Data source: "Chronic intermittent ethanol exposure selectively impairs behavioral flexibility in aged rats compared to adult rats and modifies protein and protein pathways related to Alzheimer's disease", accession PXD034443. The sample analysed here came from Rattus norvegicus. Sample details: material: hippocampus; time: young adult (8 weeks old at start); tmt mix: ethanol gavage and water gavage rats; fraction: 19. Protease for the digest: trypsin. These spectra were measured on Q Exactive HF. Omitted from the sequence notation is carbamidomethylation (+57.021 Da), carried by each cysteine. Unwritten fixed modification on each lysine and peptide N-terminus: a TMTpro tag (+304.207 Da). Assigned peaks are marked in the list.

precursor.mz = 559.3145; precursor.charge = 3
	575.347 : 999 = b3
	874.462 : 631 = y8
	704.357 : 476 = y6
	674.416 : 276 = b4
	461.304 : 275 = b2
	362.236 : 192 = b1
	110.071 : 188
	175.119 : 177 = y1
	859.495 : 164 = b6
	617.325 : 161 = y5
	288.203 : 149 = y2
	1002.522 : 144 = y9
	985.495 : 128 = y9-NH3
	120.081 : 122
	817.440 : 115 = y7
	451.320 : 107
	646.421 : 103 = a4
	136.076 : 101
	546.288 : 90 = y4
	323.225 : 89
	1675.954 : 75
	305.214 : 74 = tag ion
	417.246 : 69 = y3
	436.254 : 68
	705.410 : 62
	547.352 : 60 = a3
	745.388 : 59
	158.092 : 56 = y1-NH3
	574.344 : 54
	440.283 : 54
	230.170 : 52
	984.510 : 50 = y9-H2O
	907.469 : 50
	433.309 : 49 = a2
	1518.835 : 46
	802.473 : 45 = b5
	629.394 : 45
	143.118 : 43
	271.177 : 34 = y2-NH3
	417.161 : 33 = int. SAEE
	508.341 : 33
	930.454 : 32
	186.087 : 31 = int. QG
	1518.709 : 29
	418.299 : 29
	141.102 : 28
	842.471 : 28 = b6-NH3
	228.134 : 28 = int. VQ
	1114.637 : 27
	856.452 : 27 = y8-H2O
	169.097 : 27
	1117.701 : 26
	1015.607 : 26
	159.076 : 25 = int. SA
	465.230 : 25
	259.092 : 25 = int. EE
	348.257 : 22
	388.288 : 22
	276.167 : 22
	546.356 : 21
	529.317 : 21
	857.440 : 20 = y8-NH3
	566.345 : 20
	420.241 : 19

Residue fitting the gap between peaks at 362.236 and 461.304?
Delta = 99.068; match: valine (V) (residue mass 99.068).

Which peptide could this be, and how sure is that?
GVNVQGLSAEEIR (prob. 0.99)

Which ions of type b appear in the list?
b1, b2, b3, b4, b5 and b6.